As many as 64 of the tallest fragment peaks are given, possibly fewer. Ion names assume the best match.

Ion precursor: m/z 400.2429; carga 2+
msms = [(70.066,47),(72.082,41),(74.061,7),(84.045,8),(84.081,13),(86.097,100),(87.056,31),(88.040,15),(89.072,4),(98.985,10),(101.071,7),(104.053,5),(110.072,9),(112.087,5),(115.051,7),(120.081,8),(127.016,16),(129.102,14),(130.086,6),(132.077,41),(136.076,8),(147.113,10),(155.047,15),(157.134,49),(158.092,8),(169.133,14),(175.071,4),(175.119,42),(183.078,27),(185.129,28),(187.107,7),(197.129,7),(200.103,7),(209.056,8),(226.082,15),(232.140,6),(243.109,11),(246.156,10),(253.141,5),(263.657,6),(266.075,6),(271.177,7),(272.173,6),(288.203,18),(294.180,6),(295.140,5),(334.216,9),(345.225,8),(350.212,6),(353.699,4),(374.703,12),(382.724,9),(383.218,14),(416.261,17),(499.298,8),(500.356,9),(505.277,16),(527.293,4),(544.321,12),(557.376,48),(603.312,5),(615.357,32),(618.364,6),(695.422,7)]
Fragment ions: y1 +R 175.12, y2 +G 232.14, y3 +L 345.23, y4 +A 416.26, y5 +Q 544.32, y6 +A 615.36, b2 +AL 185.13, y1-NH3 158.09, y5-NH3 527.29, a2 157.13, imm. Q-NH3 84.05, imm. L/I 86.10, imm. Q 101.07, imm. R-NH3 112.09
Potential peptides:
  ALAQALGR (likely, 65%)
  AIAQQLR (long shot, 35%)
More than one peptide fits the precursor and some of the fragments.

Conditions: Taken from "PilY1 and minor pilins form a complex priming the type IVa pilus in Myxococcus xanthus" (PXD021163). The sample derives from Myxococcus xanthus DK 1622. The sample: strain: DK1622 derivative. The sample was digested using trypsin. Which instrument? Q Exactive.